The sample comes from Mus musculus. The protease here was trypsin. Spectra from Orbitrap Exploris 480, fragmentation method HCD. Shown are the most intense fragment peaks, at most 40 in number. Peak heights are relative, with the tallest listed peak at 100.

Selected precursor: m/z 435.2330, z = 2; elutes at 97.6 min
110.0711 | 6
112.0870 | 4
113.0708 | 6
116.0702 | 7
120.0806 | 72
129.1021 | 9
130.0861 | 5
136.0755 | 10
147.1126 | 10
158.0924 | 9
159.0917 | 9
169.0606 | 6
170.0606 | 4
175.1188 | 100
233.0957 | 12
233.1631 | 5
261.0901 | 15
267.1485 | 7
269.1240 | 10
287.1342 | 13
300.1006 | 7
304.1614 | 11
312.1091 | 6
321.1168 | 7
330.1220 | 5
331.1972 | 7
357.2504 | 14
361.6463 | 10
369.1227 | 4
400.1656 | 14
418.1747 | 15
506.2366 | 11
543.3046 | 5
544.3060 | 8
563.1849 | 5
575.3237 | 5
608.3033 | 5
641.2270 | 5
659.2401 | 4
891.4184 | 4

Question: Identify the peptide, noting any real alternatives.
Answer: FFSMPLK
Posterior probability: 0.85
Alternatives: anything else (0.15)

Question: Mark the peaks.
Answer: {"120.0806": "immonium F", "129.1021": "y1-H2O", "130.0861": "y1-NH3", "147.1126": "y1", "267.1485": "a2", "357.2504": "y3", "575.3237": "y5"}

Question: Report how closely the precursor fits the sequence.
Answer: Calculated m/z: 435.2331; error: -0.3 ppm.

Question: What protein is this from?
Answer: U6 snRNA phosphodiesterase 1 (Usb1, Q91W78), residues 261 to 267.

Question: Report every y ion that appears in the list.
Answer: y1, y3 and y5.

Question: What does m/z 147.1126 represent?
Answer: The ion at m/z 147.1126 is y1, corresponding to the last residue (K), charge 1+.